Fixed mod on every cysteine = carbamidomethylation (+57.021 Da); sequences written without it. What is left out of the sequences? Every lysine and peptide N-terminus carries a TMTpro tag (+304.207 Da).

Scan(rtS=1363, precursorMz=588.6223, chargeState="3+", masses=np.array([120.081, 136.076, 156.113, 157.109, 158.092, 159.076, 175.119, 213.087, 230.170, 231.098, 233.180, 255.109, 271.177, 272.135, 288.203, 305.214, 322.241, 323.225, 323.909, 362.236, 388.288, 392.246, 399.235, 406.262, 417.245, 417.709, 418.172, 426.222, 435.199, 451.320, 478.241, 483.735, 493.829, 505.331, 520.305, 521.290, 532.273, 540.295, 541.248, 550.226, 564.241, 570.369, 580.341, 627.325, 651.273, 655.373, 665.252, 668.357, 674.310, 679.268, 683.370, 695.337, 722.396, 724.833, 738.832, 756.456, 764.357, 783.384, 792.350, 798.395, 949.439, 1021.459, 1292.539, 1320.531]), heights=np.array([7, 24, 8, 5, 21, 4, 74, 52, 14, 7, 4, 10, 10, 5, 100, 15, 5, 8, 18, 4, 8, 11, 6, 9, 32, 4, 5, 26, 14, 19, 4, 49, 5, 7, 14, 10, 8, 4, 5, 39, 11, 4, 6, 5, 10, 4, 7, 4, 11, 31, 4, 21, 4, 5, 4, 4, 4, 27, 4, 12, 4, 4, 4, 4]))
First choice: TNYDDRYDEIR, 99%
Molecular formula: C69[13C]7H115N19[15N]2O27 | Matched intensity: 61% | Bond coverage: 10 of 10 | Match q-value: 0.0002
Labelled peaks: 175.119 (y1) | 288.203 (y2) | 417.245 (y3) | 532.273 (y4) | 695.337 (y5) | 426.222 (y6++) | 483.735 (y7++) | 541.248 (y8++) | 406.262 (b1) | 520.305 (b2) | 683.370 (b3) | 798.395 (b4) | 674.310 (b8++) | 738.832 (b9++) | 157.109 (y1-H2O) | 158.092 (y1-NH3) | 271.177 (y2-NH3) | 399.235 (y3-H2O) | 417.709 (y6-NH3++) | 949.439 (y7-NH3) | 655.373 (a3) | 272.135 (internal-DR) | 435.199 (internal-DRY) | 550.226 (internal-YDDR) | 564.241 (internal-RYDE) | 136.076 (imm Y) | 305.214 (cleaved tag)

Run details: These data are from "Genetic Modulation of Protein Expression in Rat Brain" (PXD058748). The sample under study is from Rattus norvegicus. The sample: material: whole brain. The digestion used trypsin. Fragmentation by HCD; spectra measured on Orbitrap Fusion.